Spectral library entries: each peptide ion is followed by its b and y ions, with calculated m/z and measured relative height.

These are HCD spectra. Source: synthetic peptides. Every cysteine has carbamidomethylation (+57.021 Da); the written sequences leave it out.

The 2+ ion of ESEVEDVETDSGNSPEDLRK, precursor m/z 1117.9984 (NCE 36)
147.113;3.0% [y1],
217.082;21.0% [b2],
303.214;10.0% [y2],
346.124;49.0% [b3],
416.298;100.0% [y3],
445.193;14.0% [b4],
531.325;12.0% [y4],
574.235;6.0% [b5],
689.262;10.0% [b6],
757.420;32.0% [y6],
788.331;4.0% [b7],
844.452;16.0% [y7],
958.495;5.0% [y8],
1015.517;15.0% [y9],
1102.549;50.0% [y10],
1217.576;16.0% [y11],
1318.623;33.0% [y12],
1447.666;32.0% [y13],
1546.734;9.0% [y14],
1661.761;10.0% [y15],
1790.804;7.0% [y16]

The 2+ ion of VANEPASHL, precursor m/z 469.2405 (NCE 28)
132.102;1.0% [y1],
171.113;33.0% [b2],
262.645;4.0% [y5++],
269.161;13.0% [y2],
285.156;16.0% [b3],
356.193;10.0% [y3],
384.188;4.0% [y7++],
414.198;8.0% [b4],
419.706;2.0% [y8++],
427.230;6.0% [y4],
524.283;100.0% [y5],
653.325;9.0% [y6],
767.368;51.0% [y7],
838.405;32.0% [y8]

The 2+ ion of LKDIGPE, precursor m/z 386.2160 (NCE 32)
148.060;10.0% [y1],
242.186;14.0% [b2],
245.113;100.0% [y2],
302.135;45.0% [y3],
357.213;44.0% [b3],
470.297;3.0% [b4],
527.319;36.0% [b5],
530.246;2.0% [y5],
658.341;63.0% [y6]

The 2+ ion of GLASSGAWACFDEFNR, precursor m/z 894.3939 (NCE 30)
171.113;20.0% [b2],
175.119;4.0% [y1],
242.150;14.0% [b3],
289.162;7.0% [y2],
329.182;7.0% [b4],
416.214;2.0% [b5],
436.230;11.0% [y3],
544.273;7.0% [b7],
565.273;19.0% [y4],
622.761;6.0% [y9++],
680.300;14.0% [y5],
730.352;6.0% [b8],
801.389;5.0% [b9],
809.341;2.0% [y14++],
827.368;18.0% [y6],
987.399;59.0% [y7],
1058.436;100.0% [y8],
1244.515;81.0% [y9],
1315.552;19.0% [y10],
1372.574;36.0% [y11],
1459.606;21.0% [y12],
1546.638;14.0% [y13],
1617.675;4.0% [y14]

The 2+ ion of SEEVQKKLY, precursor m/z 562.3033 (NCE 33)
182.081;40.0% [y1],
217.082;100.0% [b2],
295.165;20.0% [y2],
340.211;1.0% [y5++],
346.124;67.0% [b3],
389.745;7.0% [y6++],
415.224;5.0% [b7++],
423.260;27.0% [y3],
445.193;15.0% [b4],
454.266;28.0% [y7++],
471.766;30.0% [b8++],
518.787;12.0% [y8++],
551.355;26.0% [y4],
573.251;5.0% [b5],
679.414;20.0% [y5],
701.346;2.0% [b6],
778.482;22.0% [y6],
829.441;23.0% [b7],
907.525;24.0% [y7],
942.525;8.0% [b8]

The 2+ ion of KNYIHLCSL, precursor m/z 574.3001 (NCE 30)
110.071;13.8% [imm H],
132.102;18.4% [y1],
219.134;51.7% [y2],
243.145;13.8% [b2],
328.679;35.6% [b5++],
379.165;85.1% [y3],
385.221;23.0% [b6++],
406.208;16.1% [b3],
465.237;93.1% [b7++],
492.249;17.2% [y4],
508.753;50.6% [b8++],
519.293;41.4% [b4],
629.308;100.0% [y5],
656.352;90.8% [b5],
742.392;20.7% [y6],
769.436;75.9% [b6],
905.455;27.6% [y7],
929.466;17.2% [b7],
1016.498;4.6% [b8],
1019.498;51.7% [y8]

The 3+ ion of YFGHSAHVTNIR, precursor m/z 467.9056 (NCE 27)
175.119;4.0% [y1],
311.139;6.0% [b2],
370.214;5.0% [y6++],
400.677;12.0% [b7++],
402.246;4.0% [y3],
449.249;9.0% [y8++],
450.212;3.0% [b8++],
503.294;26.0% [y4],
517.778;11.0% [y9++],
546.289;100.0% [y10++],
602.362;18.0% [y5],
619.823;47.0% [y11++],
663.289;2.0% [b6],
739.421;8.0% [y6],
800.347;5.0% [b7],
810.458;8.0% [y7],
897.490;14.0% [y8]

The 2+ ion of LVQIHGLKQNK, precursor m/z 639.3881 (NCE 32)
147.113;19.0% [y1],
213.160;28.0% [b2],
261.156;26.0% [y2],
341.218;100.0% [b3],
389.214;11.0% [y3],
412.741;18.0% [y7++],
454.302;11.0% [b4],
469.283;9.0% [y8++],
509.314;2.0% [b9++],
517.309;17.0% [y4],
533.312;40.0% [y9++],
566.335;7.0% [b10++],
582.846;25.0% [y10++],
591.361;21.0% [b5],
630.393;21.0% [y5],
648.383;11.0% [b6],
687.415;62.0% [y6],
761.467;16.0% [b7],
824.474;87.0% [y7],
889.562;8.0% [b8],
937.558;36.0% [y8],
1017.620;6.0% [b9],
1065.616;21.0% [y9],
1131.663;5.0% [b10]

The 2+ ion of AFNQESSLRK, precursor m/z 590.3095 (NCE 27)
147.113;10.0% [y1],
219.113;29.0% [b2],
303.214;7.0% [y2],
333.156;13.0% [b3],
424.235;5.0% [y7++],
461.214;9.0% [b4],
481.257;100.0% [y8++],
503.330;12.0% [y4],
517.257;5.0% [b9++],
554.791;28.0% [y9++],
719.405;53.0% [y6],
847.463;32.0% [y7],
961.506;53.0% [y8],
1033.506;7.0% [b9]

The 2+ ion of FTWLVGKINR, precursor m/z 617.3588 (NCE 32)
175.119;9.0% [y1],
249.123;12.0% [b2],
289.162;4.0% [y2],
294.185;1.0% [y5++],
343.719;6.0% [y6++],
400.261;8.0% [y7++],
402.246;9.0% [y3],
435.203;21.0% [b3],
493.301;37.0% [y8++],
530.341;8.0% [y4],
543.825;19.0% [y9++],
548.287;10.0% [b4],
587.362;98.0% [y5],
686.431;100.0% [y6],
799.515;65.0% [y7],
985.594;39.0% [y8],
1086.642;4.0% [y9]